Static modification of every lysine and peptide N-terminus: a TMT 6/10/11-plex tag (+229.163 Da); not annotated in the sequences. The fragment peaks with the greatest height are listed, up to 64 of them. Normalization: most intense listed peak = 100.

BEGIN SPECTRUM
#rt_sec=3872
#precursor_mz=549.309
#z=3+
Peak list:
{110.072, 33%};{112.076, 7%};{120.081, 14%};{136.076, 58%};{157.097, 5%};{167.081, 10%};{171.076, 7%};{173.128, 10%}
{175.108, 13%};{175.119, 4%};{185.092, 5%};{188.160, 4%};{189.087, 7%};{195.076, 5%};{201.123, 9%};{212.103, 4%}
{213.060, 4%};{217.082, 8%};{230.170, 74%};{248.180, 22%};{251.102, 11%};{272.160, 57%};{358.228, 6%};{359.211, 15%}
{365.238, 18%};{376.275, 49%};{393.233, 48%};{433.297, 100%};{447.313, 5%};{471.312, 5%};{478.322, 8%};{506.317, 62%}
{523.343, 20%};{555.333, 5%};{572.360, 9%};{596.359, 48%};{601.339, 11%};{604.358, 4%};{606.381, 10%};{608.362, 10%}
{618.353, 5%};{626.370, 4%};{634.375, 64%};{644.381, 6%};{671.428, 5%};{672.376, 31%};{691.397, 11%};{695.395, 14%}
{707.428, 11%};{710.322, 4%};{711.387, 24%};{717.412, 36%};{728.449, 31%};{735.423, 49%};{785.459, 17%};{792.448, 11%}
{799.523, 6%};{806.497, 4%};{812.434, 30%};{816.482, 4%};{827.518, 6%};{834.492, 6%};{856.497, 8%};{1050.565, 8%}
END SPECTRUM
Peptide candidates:
* YLQTVTDYGK, probability 0.99
Modified residues: only the fixed ones
Chemical formula: C70[13C]8H122N14[15N]2O22
Monoisotopic mass: 1644.9129 Da
Explained intensity: 62%
Species: Equus caballus
Ion assignments:
- 376.275: y1
- 433.297: y2
- 596.359: y3
- 711.387: y4
- 812.434: y5
- 393.233: b1
- 506.317: b2
- 634.375: b3
- 735.423: b4
- 834.492: b5
- 1050.565: b7
- 717.412: b4-H2O
- 816.482: b5-H2O
- 365.238: a1
- 478.322: a2
- 606.381: a3
- 707.428: a4
- 806.497: a5
- 173.128: TV-CO internal
- 189.087: TD-CO internal
- 201.123: TV internal
- 217.082: TD internal
- 136.076: immonium Y
- 230.170: intact tag

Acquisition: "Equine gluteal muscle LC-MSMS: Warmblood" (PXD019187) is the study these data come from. Biological source: Equus caballus. The sample: strain: Warmblood; material: gluteus medius muscle; mixed groups: myofibrillar myopathy and control horses in one TMT10 set; extract: RIPA buffer protein extract, tryptic peptides. Digestion protease: trypsin. Acquisition was done on Q Exactive HF.